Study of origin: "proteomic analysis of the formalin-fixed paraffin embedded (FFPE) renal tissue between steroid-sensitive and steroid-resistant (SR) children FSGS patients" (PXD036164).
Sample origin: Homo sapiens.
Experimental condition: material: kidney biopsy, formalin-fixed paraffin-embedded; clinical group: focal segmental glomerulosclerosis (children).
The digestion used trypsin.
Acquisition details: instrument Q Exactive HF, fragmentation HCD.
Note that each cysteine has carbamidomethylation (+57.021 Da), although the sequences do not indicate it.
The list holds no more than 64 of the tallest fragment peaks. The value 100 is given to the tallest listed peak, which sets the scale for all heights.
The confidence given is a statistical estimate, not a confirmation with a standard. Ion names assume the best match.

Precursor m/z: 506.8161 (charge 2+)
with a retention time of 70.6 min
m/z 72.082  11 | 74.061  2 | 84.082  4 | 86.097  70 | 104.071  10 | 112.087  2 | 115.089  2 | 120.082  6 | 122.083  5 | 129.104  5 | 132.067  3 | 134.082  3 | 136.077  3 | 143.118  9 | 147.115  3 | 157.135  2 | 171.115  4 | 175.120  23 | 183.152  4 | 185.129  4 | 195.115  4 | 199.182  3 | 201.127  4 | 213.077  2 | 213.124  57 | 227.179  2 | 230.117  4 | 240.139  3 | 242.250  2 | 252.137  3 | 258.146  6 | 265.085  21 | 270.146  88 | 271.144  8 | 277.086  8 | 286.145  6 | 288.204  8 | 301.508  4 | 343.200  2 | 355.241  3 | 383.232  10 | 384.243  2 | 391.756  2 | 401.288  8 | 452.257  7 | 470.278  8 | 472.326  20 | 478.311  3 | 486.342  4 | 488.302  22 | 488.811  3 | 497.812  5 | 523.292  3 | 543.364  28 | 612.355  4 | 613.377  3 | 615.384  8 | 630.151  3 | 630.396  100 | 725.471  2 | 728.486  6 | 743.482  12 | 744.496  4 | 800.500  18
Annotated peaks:
- 86.097: immonium L/I
- 112.087: immonium R-NH3
- 143.118: internal GL-CO
- 171.115: internal GL
- 175.120: y1
- 185.129: a2
- 195.115: b2-H2O
- 213.124: b2
- 230.117: internal SAA
- 252.137: b3-H2O
- 258.146: internal GLS
- 270.146: b3
- 288.204: y2
- 343.200: internal LSAA
- 383.232: b4
- 401.288: y3
- 452.257: b5-H2O
- 472.326: y4
- 497.812: parent-H2O 2+
- 523.292: b6-H2O
- 543.364: y5
- 630.396: y6
- 725.471: y7-H2O
- 743.482: y7
- 800.500: y8
Best candidate: [+27.9949]-LAGLSAALLR [good, 85%]
Modified residues: formylation on the N-terminus
Elemental formula: C45H81N13O13
Calculated monoisotopic mass: 1011.6077 Da
Protein: Succinate-semialdehyde dehydrogenase, mitochondrial (ALDH5A1, P51649)
Precursor neutral mass: 1011.618 Da